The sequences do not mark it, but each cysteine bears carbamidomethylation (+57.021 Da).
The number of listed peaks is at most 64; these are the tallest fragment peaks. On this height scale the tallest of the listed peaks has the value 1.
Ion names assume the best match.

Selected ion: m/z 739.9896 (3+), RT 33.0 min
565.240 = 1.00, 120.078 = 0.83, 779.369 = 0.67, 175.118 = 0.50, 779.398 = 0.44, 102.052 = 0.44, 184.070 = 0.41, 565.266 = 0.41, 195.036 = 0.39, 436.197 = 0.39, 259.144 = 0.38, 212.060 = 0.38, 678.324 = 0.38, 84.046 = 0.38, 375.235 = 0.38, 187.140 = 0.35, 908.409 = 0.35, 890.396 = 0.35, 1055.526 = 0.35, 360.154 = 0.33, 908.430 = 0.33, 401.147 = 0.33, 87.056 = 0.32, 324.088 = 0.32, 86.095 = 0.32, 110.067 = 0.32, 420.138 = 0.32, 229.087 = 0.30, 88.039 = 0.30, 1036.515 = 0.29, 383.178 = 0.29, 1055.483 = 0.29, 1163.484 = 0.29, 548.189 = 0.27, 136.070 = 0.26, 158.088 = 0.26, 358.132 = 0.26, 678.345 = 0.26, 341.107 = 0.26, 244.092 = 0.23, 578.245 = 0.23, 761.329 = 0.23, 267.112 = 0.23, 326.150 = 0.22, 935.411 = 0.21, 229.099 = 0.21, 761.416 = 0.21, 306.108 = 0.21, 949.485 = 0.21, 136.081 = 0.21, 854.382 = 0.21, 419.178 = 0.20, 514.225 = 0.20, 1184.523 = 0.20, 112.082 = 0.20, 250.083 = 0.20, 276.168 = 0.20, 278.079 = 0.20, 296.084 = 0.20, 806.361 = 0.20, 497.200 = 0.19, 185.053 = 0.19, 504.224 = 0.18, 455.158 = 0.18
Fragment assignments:
84.046 imm. E-18
86.095 imm. L/I
87.056 a1
102.052 imm. E
120.078 imm. F
175.118 y1
244.092 internal-NE
259.144 y2-17
276.168 y2
341.107 b3-17
358.132 b3
436.197 y3
455.158 b4-17
565.240 y4
678.324 y5
779.369 y6
890.396 y7-18
908.409 y7
1055.483 y8
1163.484 b9
1184.523 y9
Candidate: NNENNERYEFETIECTR [0.99]
Matched intensity: 41%
Bonds covered: 10 of 16
Measured neutral mass: 2216.947 Da
Order not shown by the fragments: N1-E3, N4-Y8

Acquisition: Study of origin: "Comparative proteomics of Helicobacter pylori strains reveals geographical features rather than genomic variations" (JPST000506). Sample details: organism: Helicobacter pylori. Cleaved with trypsin.